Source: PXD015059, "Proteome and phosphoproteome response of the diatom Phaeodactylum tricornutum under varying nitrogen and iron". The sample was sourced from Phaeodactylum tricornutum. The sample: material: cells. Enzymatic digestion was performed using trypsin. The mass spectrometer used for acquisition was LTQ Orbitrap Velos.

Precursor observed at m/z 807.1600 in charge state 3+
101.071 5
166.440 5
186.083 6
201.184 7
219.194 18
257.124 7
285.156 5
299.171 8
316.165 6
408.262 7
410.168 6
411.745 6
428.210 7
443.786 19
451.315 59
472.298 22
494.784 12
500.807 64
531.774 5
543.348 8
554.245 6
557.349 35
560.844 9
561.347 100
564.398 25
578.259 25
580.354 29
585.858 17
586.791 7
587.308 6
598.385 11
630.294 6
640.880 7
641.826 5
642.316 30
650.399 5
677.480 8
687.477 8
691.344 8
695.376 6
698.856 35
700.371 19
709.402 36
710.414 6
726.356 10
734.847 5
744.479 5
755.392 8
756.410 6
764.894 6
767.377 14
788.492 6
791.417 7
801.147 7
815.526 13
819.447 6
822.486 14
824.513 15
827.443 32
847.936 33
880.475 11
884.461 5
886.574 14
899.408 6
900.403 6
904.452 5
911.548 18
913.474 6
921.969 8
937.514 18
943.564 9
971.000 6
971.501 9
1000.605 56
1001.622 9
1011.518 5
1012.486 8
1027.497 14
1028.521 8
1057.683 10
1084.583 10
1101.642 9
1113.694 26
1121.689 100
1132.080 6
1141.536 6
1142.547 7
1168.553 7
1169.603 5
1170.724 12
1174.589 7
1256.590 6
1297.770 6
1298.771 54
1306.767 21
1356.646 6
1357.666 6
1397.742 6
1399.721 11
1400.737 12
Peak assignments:
101.07	immonium Q
257.12	int. GAAG
285.16	int. GGIG
299.17	int. IGQ
451.32	y1
561.35	y7²⁺
564.40	y2
677.48	y3
687.48	b4
744.48	b5
801.15	precursor-H2O³⁺
815.53	b6
824.51	y4
886.57	b7
911.55	y5
1000.61	b9
1057.68	y7-CH4SO
1113.69	b10
1121.69	y7
1170.72	b11
1298.77	b12
1306.77	y9
Proposed peptide: [iTRAQ8plex]-VAVLGAAGGIGQPLSM[Oxidation]LLK[iTRAQ8plex]
Confidence in the match: 0.99
Chemical formula: C95[13C]14H191N27[15N]2O29S; Calculated mass: 2418.4494 Da; Precursor error: +3.6 ppm; Intensity explained: 39%; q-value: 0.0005; Protein match: malate dehydrogenase (PTTT1_LOCUS33337, A0A8J9S8V5); Residues whose order the peaks leave open: V1-L4, P13-L14